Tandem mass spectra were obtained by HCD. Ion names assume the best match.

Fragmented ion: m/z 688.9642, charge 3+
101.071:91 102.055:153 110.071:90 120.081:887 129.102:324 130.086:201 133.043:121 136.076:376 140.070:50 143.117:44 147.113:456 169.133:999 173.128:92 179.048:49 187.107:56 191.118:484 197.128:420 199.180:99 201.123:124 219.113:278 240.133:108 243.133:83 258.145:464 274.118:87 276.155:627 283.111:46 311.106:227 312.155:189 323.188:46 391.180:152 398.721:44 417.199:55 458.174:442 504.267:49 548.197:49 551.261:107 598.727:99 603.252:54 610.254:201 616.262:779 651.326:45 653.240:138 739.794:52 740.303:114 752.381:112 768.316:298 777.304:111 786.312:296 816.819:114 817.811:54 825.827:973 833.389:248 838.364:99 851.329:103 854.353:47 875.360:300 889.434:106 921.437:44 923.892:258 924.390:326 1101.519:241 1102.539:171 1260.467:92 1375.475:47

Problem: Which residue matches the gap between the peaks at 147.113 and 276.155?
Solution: Peak-to-peak difference 129.042; matches glutamate (E), residue mass 129.043.

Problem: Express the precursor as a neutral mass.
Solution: Multiplying (m/z − 1.00728) by 3 gives a neutral mass of 2063.871 Da.

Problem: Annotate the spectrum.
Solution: 147.11 = y1 | 276.16 = y2 | 391.18 = y3 | 504.27 = y4 | 651.33 = y5 | 752.38 = y6 | 889.43 = y7 | 1101.52 = y9 | 551.26 = y9 2+ | 739.79 = y12 2+ | 768.32 = y13 2+ | 825.83 = y14 2+ | 875.36 = y15 2+ | 923.89 = y16 2+ | 616.26 = y16 3+ | 219.11 = b2 | 129.10 = y1-H2O | 130.09 = y1-NH3 | 258.15 = y2-H2O | 816.82 = y14-H2O 2+ | 786.31 = b8-H2O | 191.12 = a2 | 169.13 = int PV-CO | 197.13 = int PV | 312.16 = int PVD | 102.06 = imm E | 110.07 = imm H | 120.08 = imm F | 133.04 = imm C(cam) | 924.39 = y16 2+ M+1

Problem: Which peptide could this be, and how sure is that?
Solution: FAPVDGC[Carbamidomethyl]GC[Carbamidomethyl]PDHTFLDEK (firm, 99%)